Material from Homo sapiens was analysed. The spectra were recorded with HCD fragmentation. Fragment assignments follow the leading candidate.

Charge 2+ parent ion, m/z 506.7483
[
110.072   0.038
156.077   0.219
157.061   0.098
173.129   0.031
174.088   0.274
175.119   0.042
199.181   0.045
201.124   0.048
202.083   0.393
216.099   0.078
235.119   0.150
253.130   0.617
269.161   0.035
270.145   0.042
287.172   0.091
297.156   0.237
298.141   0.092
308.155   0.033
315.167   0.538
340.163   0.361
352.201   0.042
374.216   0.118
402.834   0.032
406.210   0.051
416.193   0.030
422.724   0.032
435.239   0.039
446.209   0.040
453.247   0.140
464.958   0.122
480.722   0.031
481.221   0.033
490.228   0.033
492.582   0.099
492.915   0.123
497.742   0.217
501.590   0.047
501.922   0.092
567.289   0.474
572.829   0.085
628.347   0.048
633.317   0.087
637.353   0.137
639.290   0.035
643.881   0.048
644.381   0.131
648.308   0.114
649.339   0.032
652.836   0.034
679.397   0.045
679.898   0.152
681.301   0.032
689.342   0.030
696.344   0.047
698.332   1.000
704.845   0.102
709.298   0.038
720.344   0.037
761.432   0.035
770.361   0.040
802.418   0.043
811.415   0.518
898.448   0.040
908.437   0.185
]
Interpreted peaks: imm(H) at 110.072, y1 at 156.077, int SL-CO at 173.129, a2 at 174.088, int SL at 201.124, b2 at 202.083, y2-H2O at 235.119, y2 at 253.130, a3 at 287.172, b3-H2O at 297.156, b3-NH3 at 298.141, b3 at 315.167, y3 at 340.163, y7²⁺ at 406.210, y4-H2O at 435.239, b4 at 446.209, y4 at 453.247, precursor-H2O²⁺ at 497.742, y5 at 567.289, y6-NH3 at 681.301, y6 at 698.332, y7 at 811.415, y8 at 898.448
Putative IDs:
1) NSLMNLSPH - 99%
PTMs: none | Molecular formula: C42H69N13O14S | Theoretical neutral mass: 1011.4808 Da | Mass error: +1.3 ppm | Source protein: Volume-regulated anion channel subunit LRRC8B (LRRC8B, Q6P9F7) | Protein positions: 735-743 | Organism: Homo sapiens | Residues the ladder does not order: none